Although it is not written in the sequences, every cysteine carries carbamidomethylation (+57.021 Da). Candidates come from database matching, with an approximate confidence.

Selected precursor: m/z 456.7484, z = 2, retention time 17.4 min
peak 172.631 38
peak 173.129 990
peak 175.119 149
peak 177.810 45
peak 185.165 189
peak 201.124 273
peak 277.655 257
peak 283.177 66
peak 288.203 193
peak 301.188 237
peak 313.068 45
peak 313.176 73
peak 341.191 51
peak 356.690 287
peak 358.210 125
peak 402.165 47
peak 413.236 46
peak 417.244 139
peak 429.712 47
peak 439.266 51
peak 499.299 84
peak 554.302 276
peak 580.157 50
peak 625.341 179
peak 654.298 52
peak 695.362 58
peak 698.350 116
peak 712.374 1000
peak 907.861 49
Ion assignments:
  173.13 a2
  175.12 y1
  201.12 b2
  277.66 y4(2+)
  288.20 y2
  313.18 y5(2+)
  356.69 y6(2+)
  413.24 y7(2+)
  417.24 y3
  554.30 y4
  625.34 y5
  712.37 y6
Peptide call: SLSAHEIR
Chance of being right: 99%
Calculated monoisotopic mass: 911.4825 Da; Mass error: -0.3 ppm; Backbone bonds with an ion: 7 of 7; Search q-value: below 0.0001; Species: Aquifex aeolicus; Measured neutral mass: 911.482 Da; Residues whose order the peaks leave open: none

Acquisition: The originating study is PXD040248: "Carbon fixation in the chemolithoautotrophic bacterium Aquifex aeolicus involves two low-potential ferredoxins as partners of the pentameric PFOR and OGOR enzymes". The sample was prepared from Aquifex aeolicus. The protease used was trypsin. The mass spectrometer used was Q Exactive, with HCD as the fragmentation method.